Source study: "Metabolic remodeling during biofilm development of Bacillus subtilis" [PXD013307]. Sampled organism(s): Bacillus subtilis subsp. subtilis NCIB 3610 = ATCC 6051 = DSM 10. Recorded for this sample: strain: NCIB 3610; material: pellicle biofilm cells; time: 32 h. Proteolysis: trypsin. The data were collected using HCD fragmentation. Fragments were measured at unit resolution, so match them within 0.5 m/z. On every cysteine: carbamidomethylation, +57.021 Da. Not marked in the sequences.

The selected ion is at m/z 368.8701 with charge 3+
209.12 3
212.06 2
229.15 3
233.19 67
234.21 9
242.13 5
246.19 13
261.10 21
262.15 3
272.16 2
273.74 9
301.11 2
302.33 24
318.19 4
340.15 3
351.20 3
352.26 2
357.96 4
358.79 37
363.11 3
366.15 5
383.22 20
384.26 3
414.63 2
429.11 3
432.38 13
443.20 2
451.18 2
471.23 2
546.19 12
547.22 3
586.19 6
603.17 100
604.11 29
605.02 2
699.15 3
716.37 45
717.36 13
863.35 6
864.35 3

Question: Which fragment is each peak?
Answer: y2 +AR at 246.19; y3 +H at 383.22; y4 +Y at 546.19; y4++ at 273.74; y5 +G at 603.17; y5++ at 302.33; y6 +L at 716.37; y6++ at 358.79; y7 +F at 863.35; y7++ at 432.38; b3 +GAL at 242.13; y2-NH3 at 229.15; y3-NH3 at 366.15; y3 isotope at 384.26; y4 isotope at 547.22; y5 isotope at 604.11; y6 isotope at 717.36; y7 isotope at 864.35

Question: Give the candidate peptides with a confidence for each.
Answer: GALFLGYHAR
Probability correct: 0.99
Alternatives: n/a

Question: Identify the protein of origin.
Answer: D-aminopeptidase (dppA, P26902), residues 97 to 106.